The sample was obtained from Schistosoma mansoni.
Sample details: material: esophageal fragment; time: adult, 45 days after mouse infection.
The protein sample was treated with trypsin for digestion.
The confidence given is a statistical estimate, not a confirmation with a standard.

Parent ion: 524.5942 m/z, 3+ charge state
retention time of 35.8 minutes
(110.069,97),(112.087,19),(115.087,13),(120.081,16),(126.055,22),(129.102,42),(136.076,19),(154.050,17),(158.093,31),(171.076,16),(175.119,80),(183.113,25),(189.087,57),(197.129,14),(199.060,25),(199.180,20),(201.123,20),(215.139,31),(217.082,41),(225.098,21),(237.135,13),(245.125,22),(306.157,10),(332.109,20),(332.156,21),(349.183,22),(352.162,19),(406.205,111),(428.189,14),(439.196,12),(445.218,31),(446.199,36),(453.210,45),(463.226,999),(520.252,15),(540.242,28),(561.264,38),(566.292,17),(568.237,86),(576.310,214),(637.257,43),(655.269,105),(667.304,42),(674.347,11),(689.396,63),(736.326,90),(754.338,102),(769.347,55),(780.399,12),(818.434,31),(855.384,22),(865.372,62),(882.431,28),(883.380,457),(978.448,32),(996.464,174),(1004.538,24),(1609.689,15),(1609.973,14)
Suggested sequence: SEDVHSVELIGGSSR (prob. 0.99)
Mods: none | Formula: C64H106N20O26 | Precursor mass error: +1.3 ppm | Share of listed intensity explained: 85% | Observed mass: 1570.761 Da | Order not shown by the fragments: S1-E2, V4-H5
Ion assignments:
(110.069,97) <imm. H>,(112.087,19) <imm. R-NH3>,(115.087,13) <none>,(120.081,16) <none>,(126.055,22) <none>,(129.102,42) <none>,(136.076,19) <none>,(154.050,17) <none>,(158.093,31) <y1-NH3>,(171.076,16) <none>,(175.119,80) <y1>,(183.113,25) <none>,(189.087,57) <a2>,(197.129,14) <none>,(199.060,25) <none>,(199.180,20) <none>,(201.123,20) <none>,(215.139,31) <none>,(217.082,41) <b2>,(225.098,21) <int HS>,(237.135,13) <int VH>,(245.125,22) <y2-NH3>,(306.157,10) <none>,(332.109,20) <b3>,(332.156,21) <y3-NH3>,(349.183,22) <y3>,(352.162,19) <int DVH>,(406.205,111) <y4>,(428.189,14) <none>,(439.196,12) <int DVHS>,(445.218,31) <y5-H2O>,(446.199,36) <y5-NH3>,(453.210,45) <int HSVE>,(463.226,999) <y5>,(520.252,15) <none>,(540.242,28) <a5>,(561.264,38) <none>,(566.292,17) <none>,(568.237,86) <b5>,(576.310,214) <y6>,(637.257,43) <b6-H2O>,(655.269,105) <b6>,(667.304,42) <none>,(674.347,11) <none>,(689.396,63) <y7>,(736.326,90) <b7-H2O>,(754.338,102) <b7>,(769.347,55) <none>,(780.399,12) <none>,(818.434,31) <y8>,(855.384,22) <a8>,(865.372,62) <b8-H2O>,(882.431,28) <none>,(883.380,457) <b8>,(978.448,32) <b9-H2O>,(996.464,174) <b9>,(1004.538,24) <y10>,(1609.689,15) <none>,(1609.973,14) <none>